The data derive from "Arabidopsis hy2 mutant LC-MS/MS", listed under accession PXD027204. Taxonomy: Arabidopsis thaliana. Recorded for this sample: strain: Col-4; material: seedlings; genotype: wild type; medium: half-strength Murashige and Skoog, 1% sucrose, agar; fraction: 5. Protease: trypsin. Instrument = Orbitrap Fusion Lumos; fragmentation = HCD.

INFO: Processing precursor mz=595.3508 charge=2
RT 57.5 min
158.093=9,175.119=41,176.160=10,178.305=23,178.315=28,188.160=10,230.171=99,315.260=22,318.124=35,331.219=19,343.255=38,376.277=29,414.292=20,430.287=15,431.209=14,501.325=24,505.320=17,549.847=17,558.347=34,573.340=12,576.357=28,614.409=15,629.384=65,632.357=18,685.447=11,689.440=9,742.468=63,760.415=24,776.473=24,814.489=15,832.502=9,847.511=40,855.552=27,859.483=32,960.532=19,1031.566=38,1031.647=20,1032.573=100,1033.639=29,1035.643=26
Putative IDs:
1) [TMT6plex]-TVQALLC[Carbamidomethyl]R [0.99]
Modified residues: a TMT 6/10/11-plex tag on the N-terminus and carbamidomethylation on C7; Chemical formula: C48[13C]4H93N14[15N]O14S; Share of listed intensity explained: 44%; Bonds covered: 7 of 7; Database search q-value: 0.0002; Source protein: ATP synthase protein MI25 (ATP4, Q04613); Observed mass: 1188.687 Da
Labelled peaks:
tag ion: 230.171
b4: 629.384
b5: 742.468
y1: 175.119
y2-NH3: 318.124
b3: 558.347
y7: 859.483
b6: 855.552
y6: 760.415
b1: 331.219
y5: 632.357
b2: 430.287
y3-NH3: 431.209
y1-NH3: 158.093